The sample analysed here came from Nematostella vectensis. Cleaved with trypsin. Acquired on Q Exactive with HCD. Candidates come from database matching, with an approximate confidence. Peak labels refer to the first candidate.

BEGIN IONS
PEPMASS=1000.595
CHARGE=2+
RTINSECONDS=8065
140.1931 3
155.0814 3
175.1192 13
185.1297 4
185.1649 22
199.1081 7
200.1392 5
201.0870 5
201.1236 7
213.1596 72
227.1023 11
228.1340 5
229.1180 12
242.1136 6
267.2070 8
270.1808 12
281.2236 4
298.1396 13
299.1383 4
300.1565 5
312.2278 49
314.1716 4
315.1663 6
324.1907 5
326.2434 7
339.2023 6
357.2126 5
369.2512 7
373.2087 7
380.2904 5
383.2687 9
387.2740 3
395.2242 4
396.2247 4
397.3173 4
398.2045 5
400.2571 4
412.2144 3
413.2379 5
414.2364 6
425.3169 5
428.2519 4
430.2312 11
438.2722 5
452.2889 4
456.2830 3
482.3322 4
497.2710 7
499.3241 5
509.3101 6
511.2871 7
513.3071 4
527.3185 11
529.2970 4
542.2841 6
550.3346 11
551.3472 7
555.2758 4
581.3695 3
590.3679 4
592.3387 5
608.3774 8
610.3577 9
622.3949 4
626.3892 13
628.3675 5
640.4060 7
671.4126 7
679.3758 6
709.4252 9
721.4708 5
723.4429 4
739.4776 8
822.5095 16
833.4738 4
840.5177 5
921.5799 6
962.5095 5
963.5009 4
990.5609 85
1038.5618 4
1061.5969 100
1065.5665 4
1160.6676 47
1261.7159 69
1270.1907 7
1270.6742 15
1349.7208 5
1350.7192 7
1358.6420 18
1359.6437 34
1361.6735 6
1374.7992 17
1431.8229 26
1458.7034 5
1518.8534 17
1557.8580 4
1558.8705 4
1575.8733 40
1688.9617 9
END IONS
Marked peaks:
ion	m/z
y1	175.1192
y3	387.2740
y4	550.3346
y5	679.3758
y8	990.5609
y9	1061.5969
y10	1160.6676
y11	1261.7159
y12	1374.7992
y13	1431.8229
y14	1518.8534
y15	1575.8733
y16	1688.9617
b2	213.1596
b3	312.2278
b4	425.3169
b5	482.3322
b7	626.3892
b8	739.4776
b9	840.5177
y15-H2O	1557.8580
b7-H2O	608.3774
b9-H2O	822.5095
b10-H2O	921.5799
a2	185.1649
a4	397.3173
int(PT)	199.1081
int(TV)	201.1236
int(VLG)	270.1808
int(LGSG)	315.1663
int(LVL)	326.2434
int(VLGS)	357.2126
y15-H2O+i	1558.8705
Hits:
1. VLVLGSGLTVAPTIEYLVR, near certain, 99%
Cleavages seen: 14 of 18 | Species: Nematostella vectensis | Neutral mass: 1999.175 Da